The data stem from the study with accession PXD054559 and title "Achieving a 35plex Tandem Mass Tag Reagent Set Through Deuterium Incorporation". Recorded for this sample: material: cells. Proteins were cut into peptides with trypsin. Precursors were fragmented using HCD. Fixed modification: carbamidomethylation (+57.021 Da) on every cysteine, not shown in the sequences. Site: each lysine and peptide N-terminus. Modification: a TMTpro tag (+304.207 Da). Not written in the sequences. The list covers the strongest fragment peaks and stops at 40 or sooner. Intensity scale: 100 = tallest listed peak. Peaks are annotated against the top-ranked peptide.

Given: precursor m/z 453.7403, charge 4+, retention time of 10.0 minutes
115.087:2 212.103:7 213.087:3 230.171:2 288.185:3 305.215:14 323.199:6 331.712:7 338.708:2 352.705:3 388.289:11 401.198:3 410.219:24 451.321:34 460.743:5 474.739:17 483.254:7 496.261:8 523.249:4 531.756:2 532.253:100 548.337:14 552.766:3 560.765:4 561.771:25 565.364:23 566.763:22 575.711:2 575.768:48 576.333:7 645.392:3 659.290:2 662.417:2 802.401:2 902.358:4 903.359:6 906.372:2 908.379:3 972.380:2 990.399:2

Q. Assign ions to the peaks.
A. 451.32 y(1), 565.36 y(2), 662.42 y(3), 331.71 y(3) 2+, 288.19 b(2) 2+, 352.71 b(3) 2+, 410.22 b(4) 2+, 474.74 b(5) 2+, 532.25 b(6) 2+, 575.77 b(7) 2+, 548.34 y(2)-NH3, 645.39 y(3)-NH3, 323.20 y(3)-NH3 2+, 802.40 b(4)-NH3, 523.25 b(6)-H2O 2+, 566.76 b(7)-H2O 2+, 212.10 int. PN, 305.22 whole tag

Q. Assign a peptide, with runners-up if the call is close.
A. RNEDEDSPNK (secure)

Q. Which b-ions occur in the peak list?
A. b2, b3, b4, b5, b6 and b7.

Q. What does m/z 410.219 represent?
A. You are looking at b(4) 2+ at m/z 410.219, which corresponds to the first 4 residues (RNED), charge 2+.

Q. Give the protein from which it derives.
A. Large ribosomal subunit protein eL31 (RPL31, P62899), residues 92 to 101.

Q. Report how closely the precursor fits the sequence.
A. Taking 453.7399 as the calculated m/z, the error equals +0.8 ppm.